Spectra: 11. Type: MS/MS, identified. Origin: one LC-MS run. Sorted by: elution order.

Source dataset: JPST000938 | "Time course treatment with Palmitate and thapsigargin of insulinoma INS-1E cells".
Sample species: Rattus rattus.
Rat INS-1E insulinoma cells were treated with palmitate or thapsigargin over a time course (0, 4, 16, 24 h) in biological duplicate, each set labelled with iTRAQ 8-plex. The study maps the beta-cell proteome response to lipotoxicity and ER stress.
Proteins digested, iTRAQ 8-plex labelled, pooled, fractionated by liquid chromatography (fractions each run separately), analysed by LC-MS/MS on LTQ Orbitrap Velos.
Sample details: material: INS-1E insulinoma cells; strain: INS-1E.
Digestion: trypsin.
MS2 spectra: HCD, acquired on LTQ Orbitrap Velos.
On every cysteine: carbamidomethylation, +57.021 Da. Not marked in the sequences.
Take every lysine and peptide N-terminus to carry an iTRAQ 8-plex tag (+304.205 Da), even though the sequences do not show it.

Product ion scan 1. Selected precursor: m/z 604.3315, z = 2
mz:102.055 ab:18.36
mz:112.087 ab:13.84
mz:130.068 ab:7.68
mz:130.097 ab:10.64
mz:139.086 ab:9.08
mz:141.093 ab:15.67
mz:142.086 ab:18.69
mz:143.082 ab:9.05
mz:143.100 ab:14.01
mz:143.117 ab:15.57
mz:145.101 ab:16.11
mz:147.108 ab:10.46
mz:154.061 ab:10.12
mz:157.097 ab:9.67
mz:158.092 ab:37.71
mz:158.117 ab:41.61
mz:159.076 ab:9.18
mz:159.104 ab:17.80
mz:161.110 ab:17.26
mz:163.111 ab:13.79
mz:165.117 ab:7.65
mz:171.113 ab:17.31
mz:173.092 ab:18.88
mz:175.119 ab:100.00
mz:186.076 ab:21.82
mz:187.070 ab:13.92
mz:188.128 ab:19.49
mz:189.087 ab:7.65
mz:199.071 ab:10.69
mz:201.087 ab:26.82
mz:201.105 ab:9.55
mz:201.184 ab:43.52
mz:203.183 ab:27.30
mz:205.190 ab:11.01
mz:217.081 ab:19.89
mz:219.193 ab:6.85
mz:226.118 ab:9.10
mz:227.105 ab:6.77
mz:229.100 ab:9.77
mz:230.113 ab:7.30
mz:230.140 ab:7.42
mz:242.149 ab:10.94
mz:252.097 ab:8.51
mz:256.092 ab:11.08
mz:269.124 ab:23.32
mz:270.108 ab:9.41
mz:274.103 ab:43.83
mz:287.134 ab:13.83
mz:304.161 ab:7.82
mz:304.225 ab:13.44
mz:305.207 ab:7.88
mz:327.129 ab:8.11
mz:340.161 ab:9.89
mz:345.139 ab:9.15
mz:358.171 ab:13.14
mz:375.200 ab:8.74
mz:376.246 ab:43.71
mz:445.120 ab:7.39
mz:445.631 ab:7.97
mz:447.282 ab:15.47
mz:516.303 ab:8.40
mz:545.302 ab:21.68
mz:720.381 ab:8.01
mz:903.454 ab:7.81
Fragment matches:
ion	m/z
immonium E	102.055
immonium R-NH3	112.087
y1-NH3+	158.092
y1+	175.119
int. GLA	242.149
int. SEG-H2O	256.092
int. SEG	274.103
y2-NH3+	287.134
y2+	304.161
cleaved tag	305.207
int. ASEG	345.139
y3-NH3+	358.171
y3+	375.200
b1+	376.246
b2+	447.282
b3-H2O+	516.303
y5+	545.302
b5+	720.381
ID: AASEGLAER
P(correct): 99%
Intensity explained: 38%
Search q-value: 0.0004
From protein: tRNA (guanine(26)-N(2))-dimethyltransferase (Trmt1, A0A140UHW6)

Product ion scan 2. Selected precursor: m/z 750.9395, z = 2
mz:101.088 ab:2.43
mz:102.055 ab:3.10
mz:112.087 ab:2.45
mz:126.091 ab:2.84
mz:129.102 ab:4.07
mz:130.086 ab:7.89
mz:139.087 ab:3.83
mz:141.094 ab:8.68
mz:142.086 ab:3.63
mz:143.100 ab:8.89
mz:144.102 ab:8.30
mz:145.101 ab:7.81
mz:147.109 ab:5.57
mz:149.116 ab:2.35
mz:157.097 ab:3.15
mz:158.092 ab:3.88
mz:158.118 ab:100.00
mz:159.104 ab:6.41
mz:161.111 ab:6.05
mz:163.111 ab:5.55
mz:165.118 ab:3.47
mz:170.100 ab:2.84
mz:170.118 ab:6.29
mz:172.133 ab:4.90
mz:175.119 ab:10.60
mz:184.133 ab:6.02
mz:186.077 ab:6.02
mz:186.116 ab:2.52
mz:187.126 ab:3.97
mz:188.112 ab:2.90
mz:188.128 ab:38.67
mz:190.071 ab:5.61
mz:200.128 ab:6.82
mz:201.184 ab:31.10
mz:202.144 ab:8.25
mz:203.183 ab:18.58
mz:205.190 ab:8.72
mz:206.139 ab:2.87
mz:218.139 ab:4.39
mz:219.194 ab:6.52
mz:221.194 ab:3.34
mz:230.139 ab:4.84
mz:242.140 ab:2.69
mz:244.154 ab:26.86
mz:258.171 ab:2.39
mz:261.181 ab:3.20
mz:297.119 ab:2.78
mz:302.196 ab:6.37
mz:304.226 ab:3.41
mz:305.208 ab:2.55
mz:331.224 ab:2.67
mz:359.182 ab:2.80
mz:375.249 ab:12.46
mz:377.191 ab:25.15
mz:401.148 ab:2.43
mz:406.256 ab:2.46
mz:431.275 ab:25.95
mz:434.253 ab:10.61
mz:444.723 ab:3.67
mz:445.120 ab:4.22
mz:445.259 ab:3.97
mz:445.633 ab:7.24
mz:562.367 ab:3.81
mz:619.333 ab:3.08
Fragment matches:
ion	m/z
immonium E	102.055
immonium R-NH3	112.087
y1-NH3+	158.092
y1+	175.119
cleaved tag	305.208
y4++	406.256
b1+	434.253
b4+	619.333
ID: EAGGAFGKR
P(correct): 90%
Intensity explained: 7%
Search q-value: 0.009

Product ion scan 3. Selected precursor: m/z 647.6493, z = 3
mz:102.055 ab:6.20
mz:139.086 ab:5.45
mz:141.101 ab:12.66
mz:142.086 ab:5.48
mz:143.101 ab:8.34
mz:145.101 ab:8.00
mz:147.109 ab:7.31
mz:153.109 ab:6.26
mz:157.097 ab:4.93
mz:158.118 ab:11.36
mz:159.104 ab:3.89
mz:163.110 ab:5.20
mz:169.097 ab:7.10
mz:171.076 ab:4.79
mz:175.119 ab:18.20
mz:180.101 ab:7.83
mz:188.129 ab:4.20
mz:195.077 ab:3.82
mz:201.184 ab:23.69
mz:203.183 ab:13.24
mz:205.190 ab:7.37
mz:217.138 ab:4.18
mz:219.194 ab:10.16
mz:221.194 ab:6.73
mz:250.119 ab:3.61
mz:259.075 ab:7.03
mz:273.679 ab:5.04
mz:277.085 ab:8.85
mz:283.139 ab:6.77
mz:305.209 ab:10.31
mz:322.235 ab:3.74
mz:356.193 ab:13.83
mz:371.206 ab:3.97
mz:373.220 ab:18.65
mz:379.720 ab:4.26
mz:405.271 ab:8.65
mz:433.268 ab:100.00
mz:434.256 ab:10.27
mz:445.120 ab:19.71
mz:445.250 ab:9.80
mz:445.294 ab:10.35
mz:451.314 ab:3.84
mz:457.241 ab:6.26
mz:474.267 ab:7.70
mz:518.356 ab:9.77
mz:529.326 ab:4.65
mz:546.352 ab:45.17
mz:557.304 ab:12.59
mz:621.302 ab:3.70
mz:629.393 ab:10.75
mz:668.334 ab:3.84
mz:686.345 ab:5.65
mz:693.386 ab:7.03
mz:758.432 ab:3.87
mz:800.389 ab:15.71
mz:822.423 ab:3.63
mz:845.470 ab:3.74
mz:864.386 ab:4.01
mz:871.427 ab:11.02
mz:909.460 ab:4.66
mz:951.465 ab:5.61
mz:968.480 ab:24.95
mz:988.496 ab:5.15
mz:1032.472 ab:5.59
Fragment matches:
ion	m/z
immonium E	102.055
int. PA-CO	141.101
int. PA	169.097
y1+	175.119
int. M[Oxidation]E-H2O	259.075
int. M[Oxidation]E	277.085
int. PAN	283.139
cleaved tag	305.209
y3-NH3+	356.193
y3+	373.220
a1+	405.271
b1+	433.268
y4-NH3+	457.241
y4+	474.267
a2+	518.356
b2-NH3+	529.326
b2+	546.352
y5-CH4SO+	557.304
y5+	621.302
b3-CH4SO+	629.393
y6-CH4SO+	686.345
b3+	693.386
b4-CH4SO+	758.432
y7-CH4SO+	800.389
b4+	822.423
b5-CH4SO+	845.470
y7+	864.386
y8-CH4SO+	871.427
b5+	909.460
y9-CH4SO+	968.480
b6-H2O+	988.496
y9+	1032.472
ID: QLM[Oxidation]ESPANEM[Oxidation]TPTR
P(correct): 99%
Intensity explained: 64%
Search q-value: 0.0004
From protein: Cytosol aminopeptidase (Lap3, Q68FS4)

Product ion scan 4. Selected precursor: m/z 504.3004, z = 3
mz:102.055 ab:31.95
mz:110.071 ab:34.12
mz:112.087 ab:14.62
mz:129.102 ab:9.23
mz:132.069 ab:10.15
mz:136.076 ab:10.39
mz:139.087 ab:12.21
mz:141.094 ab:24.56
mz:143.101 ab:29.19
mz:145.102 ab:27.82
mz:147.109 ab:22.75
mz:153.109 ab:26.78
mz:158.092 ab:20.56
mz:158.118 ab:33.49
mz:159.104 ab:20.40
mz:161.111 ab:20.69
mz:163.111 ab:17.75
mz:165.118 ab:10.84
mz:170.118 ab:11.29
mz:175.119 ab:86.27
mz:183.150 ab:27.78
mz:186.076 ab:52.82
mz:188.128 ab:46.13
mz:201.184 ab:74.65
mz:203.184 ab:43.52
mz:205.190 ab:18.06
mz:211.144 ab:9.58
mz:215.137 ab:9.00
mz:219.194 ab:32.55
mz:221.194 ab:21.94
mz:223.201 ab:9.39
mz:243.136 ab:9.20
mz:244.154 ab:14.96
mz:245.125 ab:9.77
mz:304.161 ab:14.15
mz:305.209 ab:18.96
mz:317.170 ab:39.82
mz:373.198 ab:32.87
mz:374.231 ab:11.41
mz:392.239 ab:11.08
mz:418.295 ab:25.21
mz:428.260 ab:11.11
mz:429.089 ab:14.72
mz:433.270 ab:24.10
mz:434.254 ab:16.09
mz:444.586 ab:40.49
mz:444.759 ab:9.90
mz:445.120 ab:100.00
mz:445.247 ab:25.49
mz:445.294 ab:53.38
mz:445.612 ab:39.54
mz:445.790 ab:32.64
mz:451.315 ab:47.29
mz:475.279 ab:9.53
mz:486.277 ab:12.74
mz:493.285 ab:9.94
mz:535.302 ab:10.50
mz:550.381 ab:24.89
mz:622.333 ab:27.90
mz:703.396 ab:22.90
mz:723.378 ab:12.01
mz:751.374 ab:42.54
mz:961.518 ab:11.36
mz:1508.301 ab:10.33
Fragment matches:
ion	m/z
immonium E	102.055
cleaved tag	305.209
b1+	392.239
y5++	445.294
y5++ 13C	445.790
y1+	451.315
b2-H2O+	475.279
b2+	493.285
y2+	550.381
b3+	622.333
a4+	723.378
b4+	751.374
b6+	961.518
ID: STEEPIVK
P(correct): 90%
Intensity explained: 21%
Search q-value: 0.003
From protein: Cullin-3 (Cul3, B5DF89)

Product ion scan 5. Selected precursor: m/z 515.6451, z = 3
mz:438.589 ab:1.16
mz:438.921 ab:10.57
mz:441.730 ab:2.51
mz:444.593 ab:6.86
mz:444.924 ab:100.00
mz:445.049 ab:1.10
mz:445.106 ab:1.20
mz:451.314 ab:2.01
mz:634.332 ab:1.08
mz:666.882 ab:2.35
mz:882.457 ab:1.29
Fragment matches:
ion	m/z
b5++	441.730
y1+	451.314
b5+	882.457
ID: DHVPELVK
P(correct): 90%
Intensity explained: 4%
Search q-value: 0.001
From protein: N-myc proto-oncogene protein (Mycn, Q63379)

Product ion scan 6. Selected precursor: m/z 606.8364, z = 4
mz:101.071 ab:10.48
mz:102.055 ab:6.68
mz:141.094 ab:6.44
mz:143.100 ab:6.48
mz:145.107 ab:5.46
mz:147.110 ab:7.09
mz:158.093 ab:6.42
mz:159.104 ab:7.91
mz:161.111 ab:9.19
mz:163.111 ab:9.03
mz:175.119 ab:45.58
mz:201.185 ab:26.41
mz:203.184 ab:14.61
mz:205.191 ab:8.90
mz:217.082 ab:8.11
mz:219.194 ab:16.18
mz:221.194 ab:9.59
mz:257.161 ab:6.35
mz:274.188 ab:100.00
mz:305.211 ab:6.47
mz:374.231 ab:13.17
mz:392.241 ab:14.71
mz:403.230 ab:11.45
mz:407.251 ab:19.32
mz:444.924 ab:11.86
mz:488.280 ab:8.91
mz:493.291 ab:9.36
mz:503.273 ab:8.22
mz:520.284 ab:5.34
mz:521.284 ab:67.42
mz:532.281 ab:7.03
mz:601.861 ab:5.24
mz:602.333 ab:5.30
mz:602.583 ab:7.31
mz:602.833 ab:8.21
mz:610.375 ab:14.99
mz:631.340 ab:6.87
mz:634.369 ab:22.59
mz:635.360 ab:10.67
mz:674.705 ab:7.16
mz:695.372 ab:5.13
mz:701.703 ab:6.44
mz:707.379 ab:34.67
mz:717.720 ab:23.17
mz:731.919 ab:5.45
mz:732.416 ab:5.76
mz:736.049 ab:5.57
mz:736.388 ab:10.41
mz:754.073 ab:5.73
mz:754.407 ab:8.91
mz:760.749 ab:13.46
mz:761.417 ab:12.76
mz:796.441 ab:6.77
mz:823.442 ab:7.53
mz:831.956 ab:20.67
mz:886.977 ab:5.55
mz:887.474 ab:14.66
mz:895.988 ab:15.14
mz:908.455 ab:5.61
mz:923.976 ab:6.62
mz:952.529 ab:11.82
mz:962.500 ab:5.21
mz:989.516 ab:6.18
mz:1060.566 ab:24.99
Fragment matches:
ion	m/z
immonium Q	101.071
immonium E	102.055
y1-NH3+	158.093
y1+	175.119
y2-NH3+	257.161
y2+	274.188
cleaved tag	305.211
b1+	392.241
y3+	403.230
y7+++	407.251
y9+++	488.280
a2+	493.291
b2-H2O+	503.273
b2+	521.284
y7-NH3++	601.861
prec-H2O++++	602.333
prec-NH3++++	602.583
prec-NH3++++ 13C	602.833
y7++	610.375
y5+	631.340
b3+	634.369
y13+++	635.360
b12+++	674.705
b13+++	717.720
y9++	731.919
y9++ 13C	732.416
y10++	796.441
y11-NH3++	823.442
y11++	831.956
y12-H2O++	886.977
y12-NH3++	887.474
y12++	895.988
y13++	952.529
b6+	962.500
ID: SEIQAEQDRKVEEVR
P(correct): 99%
Intensity explained: 62%
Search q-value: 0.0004
From protein: MICOS complex subunit Mic60 (Immt, Q3KR86)

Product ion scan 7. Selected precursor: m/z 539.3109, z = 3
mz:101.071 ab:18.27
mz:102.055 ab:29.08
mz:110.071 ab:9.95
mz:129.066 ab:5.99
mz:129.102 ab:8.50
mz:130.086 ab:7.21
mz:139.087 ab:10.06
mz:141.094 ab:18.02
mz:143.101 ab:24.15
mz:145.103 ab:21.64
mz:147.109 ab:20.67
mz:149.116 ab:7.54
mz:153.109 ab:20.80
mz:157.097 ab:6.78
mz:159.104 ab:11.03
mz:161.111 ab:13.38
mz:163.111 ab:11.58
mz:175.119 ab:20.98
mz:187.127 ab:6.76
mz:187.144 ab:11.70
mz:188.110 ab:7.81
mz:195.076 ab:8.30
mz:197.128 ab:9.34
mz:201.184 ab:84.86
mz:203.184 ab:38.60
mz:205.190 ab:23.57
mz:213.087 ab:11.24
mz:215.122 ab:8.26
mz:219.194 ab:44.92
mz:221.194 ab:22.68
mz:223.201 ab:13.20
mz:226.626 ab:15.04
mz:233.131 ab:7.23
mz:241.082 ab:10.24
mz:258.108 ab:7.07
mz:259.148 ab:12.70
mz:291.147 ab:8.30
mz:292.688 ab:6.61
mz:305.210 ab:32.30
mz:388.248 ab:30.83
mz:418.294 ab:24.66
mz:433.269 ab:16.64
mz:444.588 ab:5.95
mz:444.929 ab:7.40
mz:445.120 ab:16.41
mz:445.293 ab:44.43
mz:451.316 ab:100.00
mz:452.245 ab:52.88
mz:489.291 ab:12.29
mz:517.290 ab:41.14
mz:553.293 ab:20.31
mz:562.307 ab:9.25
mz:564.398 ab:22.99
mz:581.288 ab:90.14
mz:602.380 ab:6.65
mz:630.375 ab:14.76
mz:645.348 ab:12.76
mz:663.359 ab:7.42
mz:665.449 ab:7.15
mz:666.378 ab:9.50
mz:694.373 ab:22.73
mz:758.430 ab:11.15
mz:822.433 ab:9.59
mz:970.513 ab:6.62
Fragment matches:
ion	m/z
immonium Q	101.071
immonium E	102.055
cleaved tag	305.210
y1+	451.316
b1+	452.245
b2-CH4SO+	517.290
a2+	553.293
y2+	564.398
b2+	581.288
b3-CH4SO+	630.375
y3+	665.449
a3+	666.378
b3+	694.373
b4-CH4SO+	758.430
b4+	822.433
ID: M[Oxidation]ELQETIK
P(correct): 99%
Intensity explained: 38%
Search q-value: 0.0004
From protein: NADH dehydrogenase [ubiquinone] 1 alpha subcomplex subunit 6 (Ndufa6, D4A3V2)

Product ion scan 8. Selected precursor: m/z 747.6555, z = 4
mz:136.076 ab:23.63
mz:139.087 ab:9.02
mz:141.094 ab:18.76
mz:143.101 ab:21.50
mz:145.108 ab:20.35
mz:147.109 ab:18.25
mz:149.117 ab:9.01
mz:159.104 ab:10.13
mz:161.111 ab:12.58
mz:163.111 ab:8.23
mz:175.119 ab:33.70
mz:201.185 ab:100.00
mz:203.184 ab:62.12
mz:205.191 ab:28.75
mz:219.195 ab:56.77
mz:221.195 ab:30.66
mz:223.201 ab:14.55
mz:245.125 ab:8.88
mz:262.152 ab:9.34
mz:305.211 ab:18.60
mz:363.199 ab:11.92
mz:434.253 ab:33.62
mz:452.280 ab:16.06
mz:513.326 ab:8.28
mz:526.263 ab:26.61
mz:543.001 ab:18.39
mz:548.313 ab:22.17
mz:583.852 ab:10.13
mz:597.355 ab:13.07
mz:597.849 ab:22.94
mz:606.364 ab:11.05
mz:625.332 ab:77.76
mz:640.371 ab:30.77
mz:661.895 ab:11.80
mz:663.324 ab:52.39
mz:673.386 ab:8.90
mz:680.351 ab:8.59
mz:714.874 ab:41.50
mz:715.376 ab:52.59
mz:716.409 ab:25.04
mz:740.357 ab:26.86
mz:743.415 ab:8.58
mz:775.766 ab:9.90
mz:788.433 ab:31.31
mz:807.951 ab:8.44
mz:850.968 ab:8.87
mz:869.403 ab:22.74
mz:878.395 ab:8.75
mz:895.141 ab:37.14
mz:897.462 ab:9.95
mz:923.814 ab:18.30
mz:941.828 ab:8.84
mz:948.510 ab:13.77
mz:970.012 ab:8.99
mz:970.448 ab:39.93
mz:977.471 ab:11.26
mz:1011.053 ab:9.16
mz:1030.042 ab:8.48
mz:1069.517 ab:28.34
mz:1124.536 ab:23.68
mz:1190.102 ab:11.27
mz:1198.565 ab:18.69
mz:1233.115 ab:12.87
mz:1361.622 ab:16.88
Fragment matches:
ion	m/z
immonium Y	136.076
y1+	175.119
y2-NH3+	245.125
y2+	262.152
cleaved tag	305.211
y3+	363.199
b1+	434.253
y4+	526.263
b6+++	543.001
b7+++	597.355
b5++	597.849
y5+	625.332
b8+++	640.371
b3+	663.324
b9+++	673.386
y6+	740.357
y14+++	775.766
b12+++	788.433
y7+	869.403
y12++	897.462
y8+	970.448
y9+	1069.517
y10+	1198.565
y11+	1361.622
ID: ENDKVKYEVTEDVYTSR
P(correct): 99%
Intensity explained: 42%
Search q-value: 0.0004
From protein: Adaptor protein, phosphotyrosine interacting with PH domain and leucine zipper 1 (Appl1, A0ABK0M7T7)

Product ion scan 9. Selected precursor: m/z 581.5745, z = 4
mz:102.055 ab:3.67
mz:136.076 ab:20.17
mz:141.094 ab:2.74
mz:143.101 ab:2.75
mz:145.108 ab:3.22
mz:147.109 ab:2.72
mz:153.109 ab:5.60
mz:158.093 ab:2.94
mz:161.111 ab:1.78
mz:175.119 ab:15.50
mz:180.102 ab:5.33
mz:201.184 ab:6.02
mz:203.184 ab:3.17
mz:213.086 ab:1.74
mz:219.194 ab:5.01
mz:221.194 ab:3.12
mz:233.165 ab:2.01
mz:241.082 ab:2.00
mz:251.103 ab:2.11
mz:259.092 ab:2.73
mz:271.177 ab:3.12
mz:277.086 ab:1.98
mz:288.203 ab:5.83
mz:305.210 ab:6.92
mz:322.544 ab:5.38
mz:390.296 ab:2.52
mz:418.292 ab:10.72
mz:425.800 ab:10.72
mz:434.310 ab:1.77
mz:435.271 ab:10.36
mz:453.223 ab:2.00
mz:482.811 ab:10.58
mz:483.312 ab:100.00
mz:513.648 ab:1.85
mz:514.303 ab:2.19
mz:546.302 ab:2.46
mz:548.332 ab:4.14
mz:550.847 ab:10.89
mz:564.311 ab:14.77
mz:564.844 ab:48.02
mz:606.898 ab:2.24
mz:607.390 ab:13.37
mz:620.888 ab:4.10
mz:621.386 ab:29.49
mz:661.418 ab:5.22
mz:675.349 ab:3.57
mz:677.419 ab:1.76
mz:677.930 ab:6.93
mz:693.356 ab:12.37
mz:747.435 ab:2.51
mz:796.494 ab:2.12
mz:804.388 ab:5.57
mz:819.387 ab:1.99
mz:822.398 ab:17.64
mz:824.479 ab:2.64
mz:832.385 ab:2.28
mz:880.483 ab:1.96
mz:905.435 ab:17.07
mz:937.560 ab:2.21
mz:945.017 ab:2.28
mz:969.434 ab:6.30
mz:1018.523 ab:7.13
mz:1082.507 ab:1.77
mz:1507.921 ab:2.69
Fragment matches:
ion	m/z
immonium E	102.055
immonium Y	136.076
y1-NH3+	158.093
y1+	175.119
int. EE-H2O	241.082
int. EE	259.092
y2-NH3+	271.177
int. M[Oxidation]E	277.086
y2+	288.203
cleaved tag	305.210
a1+	390.296
b1+	418.292
b2++	425.800
y3+	435.271
b3++	483.312
y4-H2O+	546.302
int. KD	548.332
y4+	564.311
b4++	564.844
b5++	621.386
y5-H2O+	675.349
b6++	677.930
y5+	693.356
y6-H2O+	804.388
y6+	822.398
int. KDYL	824.479
b9++	880.483
y7-CH4SO+	905.435
b10++	945.017
y7+	969.434
b11++	1018.523
y8+	1082.507
ID: IKDYLLM[Oxidation]EEEFIR
P(correct): 99%
Intensity explained: 76%
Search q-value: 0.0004
From protein: 26S proteasome regulatory subunit 4 (Psmc1, P62193)

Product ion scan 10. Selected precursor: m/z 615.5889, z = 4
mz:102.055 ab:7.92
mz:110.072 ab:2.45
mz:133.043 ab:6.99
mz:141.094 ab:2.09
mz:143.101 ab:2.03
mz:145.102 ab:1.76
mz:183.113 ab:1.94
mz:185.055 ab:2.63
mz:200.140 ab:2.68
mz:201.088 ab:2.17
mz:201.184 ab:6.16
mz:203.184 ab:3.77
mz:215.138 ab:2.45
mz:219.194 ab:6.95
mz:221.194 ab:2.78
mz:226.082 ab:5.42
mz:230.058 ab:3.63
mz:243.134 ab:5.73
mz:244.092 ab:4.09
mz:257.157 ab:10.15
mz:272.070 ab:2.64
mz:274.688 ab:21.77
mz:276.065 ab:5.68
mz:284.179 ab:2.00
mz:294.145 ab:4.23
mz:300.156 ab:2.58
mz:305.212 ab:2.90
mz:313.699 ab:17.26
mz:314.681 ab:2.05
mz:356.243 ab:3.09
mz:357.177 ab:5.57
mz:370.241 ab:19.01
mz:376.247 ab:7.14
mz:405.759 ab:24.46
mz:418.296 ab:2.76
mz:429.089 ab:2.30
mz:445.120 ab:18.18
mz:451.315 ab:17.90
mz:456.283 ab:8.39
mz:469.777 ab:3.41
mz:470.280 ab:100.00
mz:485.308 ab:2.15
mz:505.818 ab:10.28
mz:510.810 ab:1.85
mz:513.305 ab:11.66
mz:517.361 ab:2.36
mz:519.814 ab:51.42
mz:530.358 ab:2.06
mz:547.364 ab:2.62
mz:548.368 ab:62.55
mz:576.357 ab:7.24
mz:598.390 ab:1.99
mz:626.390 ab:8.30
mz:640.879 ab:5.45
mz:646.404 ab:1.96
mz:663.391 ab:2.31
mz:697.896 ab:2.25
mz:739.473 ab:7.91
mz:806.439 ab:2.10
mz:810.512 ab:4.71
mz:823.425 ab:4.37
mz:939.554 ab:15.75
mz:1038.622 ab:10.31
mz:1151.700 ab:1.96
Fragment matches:
ion	m/z
immonium E	102.055
immonium H	110.072
immonium C(cam)	133.043
int. AE	201.088
int. IE-CO	215.138
int. EN-H2O	226.082
int. IE	243.134
int. EN	244.092
b2++	257.157
y2++	274.688
int. CD	276.065
int. AEV	300.156
cleaved tag	305.212
b3++	313.699
int. IEN	357.177
b4++	370.241
b1+	376.247
b5++	405.759
y1+	451.315
b6++	470.280
a2+	485.308
b7-H2O++	510.810
b2+	513.305
b7++	519.814
y2-H2O+	530.358
y2+	548.368
b8++	576.357
a3+	598.390
b3+	626.390
b9++	640.879
y3+	663.391
b10++	697.896
b4+	739.473
b5+	810.512
y4+	823.425
b6+	939.554
b7+	1038.622
b8+	1151.700
ID: AHLLAEVIENLECDPK
P(correct): 99%
Intensity explained: 82%
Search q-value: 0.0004
From protein: m7GpppX diphosphatase (Dcps, Q8K4F7)

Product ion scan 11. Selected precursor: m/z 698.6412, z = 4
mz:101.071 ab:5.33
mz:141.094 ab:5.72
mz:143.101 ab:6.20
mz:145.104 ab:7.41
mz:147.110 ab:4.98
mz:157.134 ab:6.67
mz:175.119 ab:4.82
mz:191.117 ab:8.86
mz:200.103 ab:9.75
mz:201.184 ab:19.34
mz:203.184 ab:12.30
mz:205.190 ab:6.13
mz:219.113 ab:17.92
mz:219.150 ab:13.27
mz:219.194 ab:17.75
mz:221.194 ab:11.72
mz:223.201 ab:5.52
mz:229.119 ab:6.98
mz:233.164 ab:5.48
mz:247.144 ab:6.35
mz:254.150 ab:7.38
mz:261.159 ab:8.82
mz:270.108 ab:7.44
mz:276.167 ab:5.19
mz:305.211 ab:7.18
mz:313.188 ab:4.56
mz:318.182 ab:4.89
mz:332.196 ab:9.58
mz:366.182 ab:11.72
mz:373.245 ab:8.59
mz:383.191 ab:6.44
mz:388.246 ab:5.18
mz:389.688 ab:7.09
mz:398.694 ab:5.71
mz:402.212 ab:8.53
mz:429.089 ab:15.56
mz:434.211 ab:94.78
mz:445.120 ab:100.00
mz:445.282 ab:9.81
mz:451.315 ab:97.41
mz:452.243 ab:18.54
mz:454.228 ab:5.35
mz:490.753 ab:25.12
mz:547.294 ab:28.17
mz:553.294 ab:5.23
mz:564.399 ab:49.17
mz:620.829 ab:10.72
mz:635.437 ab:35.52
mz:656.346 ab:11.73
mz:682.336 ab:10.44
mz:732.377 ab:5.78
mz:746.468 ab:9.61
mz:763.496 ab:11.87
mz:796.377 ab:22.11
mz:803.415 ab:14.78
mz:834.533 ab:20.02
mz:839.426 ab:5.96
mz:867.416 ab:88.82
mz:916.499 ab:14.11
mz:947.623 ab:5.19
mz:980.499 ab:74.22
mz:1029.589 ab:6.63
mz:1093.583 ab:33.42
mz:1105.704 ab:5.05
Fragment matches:
ion	m/z
immonium Q	101.071
int. FA-CO	191.117
int. AQ	200.103
int. FA	219.113
int. FV-CO	219.150
int. VE	229.119
int. LF-CO	233.164
int. FV	247.144
int. LF	261.159
cleaved tag	305.211
int. LAQ	313.188
int. AFV	318.182
int. LFA	332.196
int. FAF	366.182
int. ALLF	445.282
y1+	451.315
b1+	452.243
b2+	553.294
y2+	564.399
y3+	635.437
b3+	682.336
b4-CH4SO+	732.377
y4-NH3+	746.468
y4+	763.496
b4+	796.377
b5-CH4SO+	803.415
y5+	834.533
a5+	839.426
b5+	867.416
b6-CH4SO+	916.499
y6+	947.623
b6+	980.499
b7-CH4SO+	1029.589
b7+	1093.583
ID: M[Oxidation]TENALLFAFVEGTLAQAIK
P(correct): 99%
Intensity explained: 59%
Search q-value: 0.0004
From protein: Midasin (Mdn1, A0A0G2K9L9)